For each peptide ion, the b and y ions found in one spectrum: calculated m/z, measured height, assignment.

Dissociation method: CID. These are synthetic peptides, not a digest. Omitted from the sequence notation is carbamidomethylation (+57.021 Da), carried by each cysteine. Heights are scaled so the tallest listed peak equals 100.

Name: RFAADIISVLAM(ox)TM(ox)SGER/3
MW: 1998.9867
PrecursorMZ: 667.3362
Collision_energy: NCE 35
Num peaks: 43
298.129 2 y5^2
304.162 9 y2
337.685 4 b6^2
348.653 2 y6^2
361.183 22 y3
375.214 3 b3
394.227 5 b7^2
422.170 8 y7^2
437.743 8 b8^2
446.251 8 b4
448.215 64 y4
457.689 14 y8^2
487.277 25 b9^2
514.231 14 y9^2
543.819 100 b10^2
561.278 8 b5
563.765 10 y10^2
579.338 70 b11^2
595.250 30 y5
607.281 18 y11^2
652.855 31 b12^2
674.362 13 b6
696.298 33 y6
703.379 26 b13^2
720.365 6 y13^2
776.897 40 b14^2
777.879 12 y14^2
787.446 18 b7
813.397 13 y15^2
820.413 25 b15^2
843.333 44 y7
848.923 12 b16^2
874.478 11 b8
913.445 35 b17^2
914.371 66 y8
922.450 4 y17^2
973.547 40 b9
1027.455 16 y9
1086.631 16 b10
1126.523 2 y10
1157.668 7 b11
1213.555 3 y11
1304.703 2 b12

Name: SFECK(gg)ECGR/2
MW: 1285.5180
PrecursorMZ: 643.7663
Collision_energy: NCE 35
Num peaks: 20
232.140 16 y2
235.108 19 b2
261.110 7 y4^2
364.150 12 b3
382.179 4 y5^2
392.171 54 y3
462.195 35 y6^2
521.214 100 y4
524.181 15 b4
526.716 50 y7^2
528.200 6 b7^2
556.710 6 b8^2
600.250 36 y8^2
763.352 51 y5
766.319 32 b5
895.361 24 b6
923.382 77 y6
1052.425 30 y7
1055.392 17 b7
1112.414 5 b8

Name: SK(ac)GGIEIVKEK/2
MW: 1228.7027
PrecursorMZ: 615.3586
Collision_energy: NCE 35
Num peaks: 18
258.145 21 b2
276.155 6 y2
315.166 9 b3
372.188 3 b4
404.250 13 y3
485.272 6 b5
486.790 5 y9^2
503.319 15 y4
542.306 1 b10^2
571.843 13 y10^2
727.398 7 b7
745.445 21 y6
826.467 10 b8
858.529 5 y7
915.551 14 y8
954.562 6 b9
972.572 100 y9
1083.604 9 b10

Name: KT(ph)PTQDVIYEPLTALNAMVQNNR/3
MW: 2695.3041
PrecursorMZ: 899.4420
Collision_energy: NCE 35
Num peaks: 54
254.612 1 b4^2
289.162 5 y2
310.116 2 b2
376.155 1 b6^2
403.205 30 y3
425.689 1 b7^2
473.730 3 y8^2
508.217 1 b4
530.272 3 y9^2
531.263 78 y4
563.763 1 b9^2
565.790 1 y10^2
616.314 8 y11^2
628.284 5 b10^2
630.332 83 y5
636.275 5 b5
672.856 2 y12^2
676.810 4 b11^2
721.383 49 y13^2
733.352 4 b12^2
751.302 5 b6
761.372 100 y6
783.876 7 b13^2
785.904 15 y14^2
819.395 9 b14^2
832.409 49 y7
850.371 29 b7
867.436 41 y15^2
875.937 18 b15^2
923.978 9 y16^2
932.958 18 b16^2
946.452 86 y8
963.455 22 b8
968.477 56 b17^2
973.512 5 y17^2
1031.025 2 y18^2
1033.997 41 b18^2
1059.536 30 y9
1083.531 56 b19^2
1095.055 1 y19^2
1126.518 13 b9
1130.573 12 y10
1145.578 2 y20^2
1147.561 43 b20^2
1194.105 8 y21^2
1204.582 27 b21^2
1231.621 8 y11
1255.561 39 b10
1261.604 13 b22^2
1284.612 3 y22^2
1441.758 7 y13
1465.697 5 b12
1637.782 1 b14
1750.866 2 b15

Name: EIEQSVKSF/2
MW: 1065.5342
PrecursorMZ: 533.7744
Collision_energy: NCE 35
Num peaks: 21
166.086 21 y1
240.644 1 y4^2
243.134 8 b2
253.118 52 y2
348.190 4 y6^2
372.177 6 b3
381.213 100 y3
407.719 2 b7^2
412.711 12 y7^2
451.235 18 b8^2
469.253 2 y8^2
480.282 23 y4
500.235 5 b4
567.314 44 y5
587.267 4 b5
686.336 21 b6
695.372 21 y6
814.430 16 b7
824.415 28 y7
901.463 21 b8
937.499 2 y8

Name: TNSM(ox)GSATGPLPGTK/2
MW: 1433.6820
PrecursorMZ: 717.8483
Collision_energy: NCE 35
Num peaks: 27
216.098 2 b2
248.160 1 y2
303.130 2 b3
305.182 3 y3
402.235 100 y4
450.165 6 b4
507.187 1 b5
515.319 2 y5
566.787 4 y12^2
594.219 5 b6
610.303 49 y13^2
612.372 18 y6
665.256 7 b7
667.324 4 y14^2
669.393 52 y7
766.304 8 b8
770.441 46 y8
823.325 4 b9
841.478 25 y9
928.510 11 y10
985.531 32 y11
1033.462 45 b11
1130.515 2 b12
1132.567 9 y12
1187.536 1 b13
1219.599 13 y13
1288.584 5 b14

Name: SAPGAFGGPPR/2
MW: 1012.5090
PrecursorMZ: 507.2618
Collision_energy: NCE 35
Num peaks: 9
369.224 2 y3
384.188 2 b5
426.246 1 y4
428.227 100 y9^2
483.267 3 y5
531.256 1 b6
630.336 3 y6
645.299 2 b8
855.447 2 y9

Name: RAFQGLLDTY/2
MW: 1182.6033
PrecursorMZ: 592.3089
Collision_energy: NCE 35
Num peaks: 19
182.081 8 y1
228.146 2 b2
283.129 13 y2
375.214 4 b3
393.735 4 b7^2
398.156 10 y3
451.248 3 b8^2
501.772 100 b9^2
503.272 10 b4
511.240 12 y4
560.294 4 b5
624.324 1 y5
673.378 27 b6
681.345 4 y6
786.462 30 b7
809.404 4 y7
901.489 21 b8
956.472 1 y8
1002.537 19 b9